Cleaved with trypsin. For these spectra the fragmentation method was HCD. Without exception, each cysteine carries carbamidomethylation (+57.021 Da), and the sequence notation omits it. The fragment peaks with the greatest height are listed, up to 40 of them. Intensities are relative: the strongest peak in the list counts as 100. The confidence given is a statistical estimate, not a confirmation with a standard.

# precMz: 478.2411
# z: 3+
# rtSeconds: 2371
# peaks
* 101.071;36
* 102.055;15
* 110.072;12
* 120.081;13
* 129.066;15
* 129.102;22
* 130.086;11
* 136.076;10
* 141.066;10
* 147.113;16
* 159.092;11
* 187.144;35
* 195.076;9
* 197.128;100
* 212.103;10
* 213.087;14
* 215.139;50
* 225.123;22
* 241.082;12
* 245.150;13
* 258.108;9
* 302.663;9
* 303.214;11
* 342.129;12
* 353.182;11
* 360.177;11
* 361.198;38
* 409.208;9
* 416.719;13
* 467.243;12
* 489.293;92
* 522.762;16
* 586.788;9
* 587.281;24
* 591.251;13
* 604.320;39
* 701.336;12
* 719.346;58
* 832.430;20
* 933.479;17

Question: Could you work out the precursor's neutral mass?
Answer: Multiplying (m/z − 1.00728) by 3 gives a neutral mass of 1431.701 Da.

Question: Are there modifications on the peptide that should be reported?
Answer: No, nothing to report.

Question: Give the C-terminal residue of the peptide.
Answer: K, lysine.

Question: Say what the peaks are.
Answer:
ion	m/z
y1	147.113
y2	303.214
y3	489.293
y3++	245.150
y4	604.320
y4++	302.663
y5	719.346
y5++	360.177
y6	832.430
y6++	416.719
y7	933.479
y7++	467.243
y1-H2O	129.102
y1-NH3	130.086
y5-H2O	701.336
y8-H2O++	522.762
y9-H2O++	586.788
y9-NH3++	587.281
b2-H2O	225.123
b3-H2O	353.182
a1	102.055
a2	215.139
internal-QE	258.108
Q immonium	101.071
W immonium	159.092

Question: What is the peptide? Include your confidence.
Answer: ELQETLDDWRK (0.99)